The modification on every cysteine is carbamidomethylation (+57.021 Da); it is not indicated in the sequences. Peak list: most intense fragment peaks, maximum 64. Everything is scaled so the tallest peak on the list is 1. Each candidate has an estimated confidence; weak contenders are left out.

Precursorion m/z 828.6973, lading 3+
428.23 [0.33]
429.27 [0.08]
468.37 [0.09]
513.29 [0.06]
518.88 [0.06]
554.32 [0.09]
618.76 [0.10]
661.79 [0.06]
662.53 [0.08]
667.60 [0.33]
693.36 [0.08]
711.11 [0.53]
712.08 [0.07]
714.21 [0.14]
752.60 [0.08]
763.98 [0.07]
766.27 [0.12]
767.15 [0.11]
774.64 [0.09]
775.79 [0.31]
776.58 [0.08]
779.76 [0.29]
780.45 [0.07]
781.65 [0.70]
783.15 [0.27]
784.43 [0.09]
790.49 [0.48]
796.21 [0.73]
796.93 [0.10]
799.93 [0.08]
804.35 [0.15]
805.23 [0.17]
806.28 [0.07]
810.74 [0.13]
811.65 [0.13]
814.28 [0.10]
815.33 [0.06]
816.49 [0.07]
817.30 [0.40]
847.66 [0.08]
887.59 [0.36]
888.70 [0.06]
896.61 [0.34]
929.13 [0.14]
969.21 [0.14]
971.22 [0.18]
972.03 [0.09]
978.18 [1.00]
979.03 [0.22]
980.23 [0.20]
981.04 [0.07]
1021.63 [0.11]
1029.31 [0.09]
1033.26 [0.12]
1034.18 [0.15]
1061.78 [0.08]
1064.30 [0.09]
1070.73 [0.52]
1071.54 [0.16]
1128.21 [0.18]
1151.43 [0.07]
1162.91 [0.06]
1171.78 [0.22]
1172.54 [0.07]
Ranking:
  AASDGQYENQSPEATSPRS(ph)PGVR 55%
  AASDGQYENQSPEATS(ph)PRSPGVR 40%
The site of the modification is ambiguous.
Protein: Tensin-1 (Tns1, E9Q0S6)
Residues: 1052-1074
Organism: Mus musculus
Observed mass: 2483.070 Da
Peak labels (top candidate):
428.23,y4
518.88,y9^2
554.32,y10^2
618.76,y11^2
667.60,y12^2
711.11,y13^2
896.61,y16^2
978.18,y17^2
1070.73,y19^2
714.21,y19^3
1128.21,y20^2
752.60,y20^3
1171.78,y21^2
781.65,y21^3
693.36,b7
1064.30,b10
1151.43,b11
775.79,b15^2
1029.31,b19^2
661.79,y13-98^2
783.15,y15-98^2
847.66,y16-98^2
929.13,y17-98^2
1021.63,y19-98^2
513.29,b6-17
804.35,b8-18
468.37,y8^2 or y13-18^3
805.23,y22^3 or b8-17
796.21,p-98^3
429.27,y4 isotope

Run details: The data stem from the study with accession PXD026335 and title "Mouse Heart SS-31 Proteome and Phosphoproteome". The sample was prepared from Mus musculus. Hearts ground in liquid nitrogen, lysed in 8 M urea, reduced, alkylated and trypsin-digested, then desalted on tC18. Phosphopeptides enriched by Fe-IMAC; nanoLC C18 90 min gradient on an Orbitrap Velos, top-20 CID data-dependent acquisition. The digestion used trypsin. Fragmentation was done with CID. The fragment scans are low resolution (about ±0.5 m/z).